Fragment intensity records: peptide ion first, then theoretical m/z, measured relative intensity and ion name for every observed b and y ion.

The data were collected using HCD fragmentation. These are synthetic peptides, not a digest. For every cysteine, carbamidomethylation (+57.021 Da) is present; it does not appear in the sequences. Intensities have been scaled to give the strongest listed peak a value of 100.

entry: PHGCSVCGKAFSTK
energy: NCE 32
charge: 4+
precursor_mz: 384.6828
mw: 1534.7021
mzs: [449.726, 235.119, 147.113, 553.298, 539.203, 335.193, 738.414, 248.160, 292.140, 452.171, 482.261, 369.711, 898.445, 681.393, 341.200, 333.176, 300.153, 226.589, 499.260, 542.776]
intensities: [100, 81, 57, 48, 38, 31, 26, 22, 22, 21, 19, 13, 10, 10, 6, 6, 6, 5, 5, 4]
annotation: ["y8++", "b2", "y1", "y5", "b5", "y3", "y7", "y2", "b3", "b4", "y4", "y7++", "y8", "y6", "y6++", "y9+++", "y8+++", "b4++", "y9++", "y10++"]

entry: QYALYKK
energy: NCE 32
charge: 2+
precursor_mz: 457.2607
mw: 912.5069
mzs: [438.271, 622.392, 147.113, 275.208, 551.355, 311.700, 785.456, 363.166, 292.129, 767.409, 384.208, 393.231, 276.181, 639.314]
intensities: [100, 92, 79, 70, 57, 22, 16, 12, 12, 10, 8, 7, 5, 3]
annotation: ["y3", "y5", "y1", "y2", "y4", "y5++", "y6", "b3", "b2", "b6", "b6++", "y6++", "y4++", "b5"]

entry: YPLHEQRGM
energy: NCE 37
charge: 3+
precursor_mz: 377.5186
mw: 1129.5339
mzs: [620.282, 379.174, 757.341, 491.239, 491.249, 870.425, 363.181, 435.716, 150.058]
intensities: [100, 87, 73, 57, 57, 22, 9, 9, 6]
annotation: ["y5", "y6++", "y6", "y4", "b8++", "y7", "y3", "y7++", "y1"]

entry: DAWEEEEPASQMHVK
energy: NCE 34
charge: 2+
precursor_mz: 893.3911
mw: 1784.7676
mzs: [897.461, 373.151, 383.240, 502.193, 514.281, 729.371, 1155.546, 1026.504, 1284.589, 147.113, 631.236, 246.181, 187.071, 800.408, 760.278, 1413.631, 449.234, 889.321, 642.339]
intensities: [100, 45, 36, 24, 20, 18, 16, 15, 14, 12, 11, 10, 9, 8, 7, 6, 6, 4, 3]
annotation: ["y8", "b3", "y3", "b4", "y4", "y6", "y10", "y9", "y11", "y1", "b5", "y2", "b2", "y7", "b6", "y12", "y8++", "b7", "y5"]

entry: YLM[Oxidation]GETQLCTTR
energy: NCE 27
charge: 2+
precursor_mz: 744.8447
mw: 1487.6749
mzs: [1065.499, 606.771, 879.435, 537.245, 1212.535, 650.329, 277.155, 424.190, 778.388, 1213.523, 663.313, 377.214, 1008.478, 610.254, 276.167, 175.119, 481.212, 711.302, 952.444, 839.360, 1112.475, 1325.619, 440.221, 389.697]
intensities: [100, 77, 68, 48, 47, 38, 35, 32, 29, 24, 24, 21, 16, 11, 10, 7, 6, 4, 4, 4, 2, 1, 1, 1]
annotation: ["y9", "y10++", "y7", "y4", "y10", "y5", "b2", "b3", "y6", "b10", "y11++", "y3", "y8", "b5", "y2", "y1", "b4", "b6", "b8", "b7", "b9", "y11", "y7++", "y6++"]

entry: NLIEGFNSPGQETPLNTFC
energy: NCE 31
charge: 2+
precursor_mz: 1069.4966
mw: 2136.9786
mzs: [179.048, 326.117, 751.344, 228.134, 341.218, 875.426, 1263.567, 527.282, 852.392, 1387.649, 674.351, 541.208, 427.165, 470.261]
intensities: [100, 98, 83, 66, 57, 42, 25, 21, 21, 18, 17, 16, 14, 14]
annotation: ["y1", "y2", "y6", "b2", "b3", "b8", "y11", "b5", "y7", "b13", "b6", "y4", "y3", "b4"]

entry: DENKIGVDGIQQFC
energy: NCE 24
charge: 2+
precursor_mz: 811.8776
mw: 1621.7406
mzs: [326.117, 179.048, 600.299, 1041.521, 756.389, 1297.638, 1023.456, 1169.580, 454.175, 582.234, 722.857, 649.323, 871.416, 487.215, 867.367, 1136.541, 1444.707, 657.320, 752.340, 245.077, 359.120, 689.843, 585.293, 928.437, 1264.635, 966.435, 695.318, 1378.678, 632.821, 521.264, 754.364]
intensities: [100, 87, 52, 37, 36, 34, 34, 33, 32, 31, 29, 25, 24, 24, 22, 18, 17, 14, 13, 13, 10, 10, 10, 7, 4, 4, 3, 3, 2, 2, 2]
annotation: ["y2", "y1", "b5", "b10", "b7", "b12", "y9", "b11", "y3", "y4", "b13++", "b12++", "b8", "b4", "y7", "y10", "b13", "b6", "y6", "b2", "b3", "y12++", "b11++", "b9", "y11", "y8", "y5", "y12", "y11++", "b10++", "y13++"]

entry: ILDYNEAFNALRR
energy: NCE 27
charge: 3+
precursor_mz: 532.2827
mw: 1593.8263
mzs: [684.836, 741.378, 627.323, 227.175, 545.791, 342.202, 424.248, 175.119, 488.770, 619.309, 847.490]
intensities: [100, 45, 19, 8, 5, 3, 2, 2, 1, 1, 1]
annotation: ["y11++", "y12++", "y10++", "b2", "y9++", "b3", "y7++", "y1", "y8++", "b5", "y7"]

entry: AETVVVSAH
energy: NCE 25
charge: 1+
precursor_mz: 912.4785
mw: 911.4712
mzs: [314.146, 413.214, 500.271, 401.203, 512.283, 599.340, 757.409, 156.077, 712.399, 227.114, 686.372, 302.135, 611.351]
intensities: [100, 79, 54, 34, 33, 31, 23, 21, 20, 19, 17, 9, 7]
annotation: ["y3", "y4", "b5", "b4", "y5", "b6", "b8", "y1", "y7", "y2", "b7", "b3", "y6"]